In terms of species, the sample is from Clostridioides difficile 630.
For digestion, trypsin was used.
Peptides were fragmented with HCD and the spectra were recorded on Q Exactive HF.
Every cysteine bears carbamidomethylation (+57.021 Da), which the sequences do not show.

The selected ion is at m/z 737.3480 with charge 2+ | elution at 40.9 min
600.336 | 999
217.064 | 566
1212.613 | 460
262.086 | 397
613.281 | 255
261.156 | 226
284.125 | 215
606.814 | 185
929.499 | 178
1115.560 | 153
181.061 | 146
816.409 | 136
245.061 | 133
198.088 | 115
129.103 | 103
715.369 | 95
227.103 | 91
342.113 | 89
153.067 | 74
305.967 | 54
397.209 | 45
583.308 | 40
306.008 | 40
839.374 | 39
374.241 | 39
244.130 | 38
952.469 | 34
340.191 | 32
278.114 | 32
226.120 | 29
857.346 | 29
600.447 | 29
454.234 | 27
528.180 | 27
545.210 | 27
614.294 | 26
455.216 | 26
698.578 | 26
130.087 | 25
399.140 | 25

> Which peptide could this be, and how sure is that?
M[+15.9949]NPGELTDPEINK
Confidence in the match: 99%

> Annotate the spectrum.
- 261.156: y2
- 374.241: y3
- 600.336: y5
- 715.369: y6
- 816.409: y7
- 929.499: y8
- 1115.560: y10
- 1212.613: y11
- 606.814: y11²⁺
- 262.086: b2
- 545.210: b5
- 129.103: y1-H2O
- 130.087: y1-NH3
- 244.130: y2-NH3
- 583.308: y5-NH3
- 198.088: b2-CH4SO
- 245.061: b2-NH3
- 342.113: b3-NH3
- 399.140: b4-NH3
- 528.180: b5-NH3
- 857.346: b8-NH3
- 227.103: int PE
- 284.125: int PGE
- 397.209: int PGEL
- 454.234: int PEIN
- 455.216: int DPEI
- 613.281: int PGELTD

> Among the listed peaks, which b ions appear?
b2 and b5.

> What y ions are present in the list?
y2, y3, y5, y6, y7, y8, y10 and y11.